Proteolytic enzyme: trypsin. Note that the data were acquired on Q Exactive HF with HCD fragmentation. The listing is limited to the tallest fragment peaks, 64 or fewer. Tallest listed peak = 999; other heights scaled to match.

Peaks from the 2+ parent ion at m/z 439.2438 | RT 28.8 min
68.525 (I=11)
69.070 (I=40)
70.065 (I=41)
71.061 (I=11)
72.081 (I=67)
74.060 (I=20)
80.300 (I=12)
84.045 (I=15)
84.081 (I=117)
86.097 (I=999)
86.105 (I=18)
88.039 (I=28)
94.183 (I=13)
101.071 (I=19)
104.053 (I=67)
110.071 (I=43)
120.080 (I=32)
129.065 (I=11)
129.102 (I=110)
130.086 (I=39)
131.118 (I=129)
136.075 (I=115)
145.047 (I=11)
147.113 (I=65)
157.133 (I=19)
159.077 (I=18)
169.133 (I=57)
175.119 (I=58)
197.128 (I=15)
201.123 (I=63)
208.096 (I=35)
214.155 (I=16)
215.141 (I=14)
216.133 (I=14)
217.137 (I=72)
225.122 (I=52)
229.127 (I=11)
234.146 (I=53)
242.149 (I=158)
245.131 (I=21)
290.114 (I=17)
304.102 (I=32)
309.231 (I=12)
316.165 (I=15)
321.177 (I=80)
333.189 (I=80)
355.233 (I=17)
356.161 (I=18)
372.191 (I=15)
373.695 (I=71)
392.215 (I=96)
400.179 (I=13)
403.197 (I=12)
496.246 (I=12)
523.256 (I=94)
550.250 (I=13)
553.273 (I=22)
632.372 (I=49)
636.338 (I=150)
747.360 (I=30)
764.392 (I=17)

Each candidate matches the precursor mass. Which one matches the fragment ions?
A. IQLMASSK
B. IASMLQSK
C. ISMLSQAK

A
Matched b and y ions: 9 for A, 4 for B and 3 for C.

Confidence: 99%
Peaks accounted for: 84.045 (immonium Q-NH3); 84.081 (immonium K-NH3); 86.097 (immonium L/I); 101.071 (immonium Q); 104.053 (immonium M); 129.102 (y1-H2O); 130.086 (y1-NH3); 147.113 (y1); 159.077 (AS internal); 214.155 (a2); 216.133 (y2-H2O); 217.137 (LM-CO internal); 225.122 (b2-NH3); 234.146 (y2); 242.149 (b2); 245.131 (LM internal); 321.177 (y3); 355.233 (b3); 373.695 (y7-H2O++); 392.215 (y4); 523.256 (y5); 636.338 (y6); 747.360 (y7-NH3); 764.392 (y7)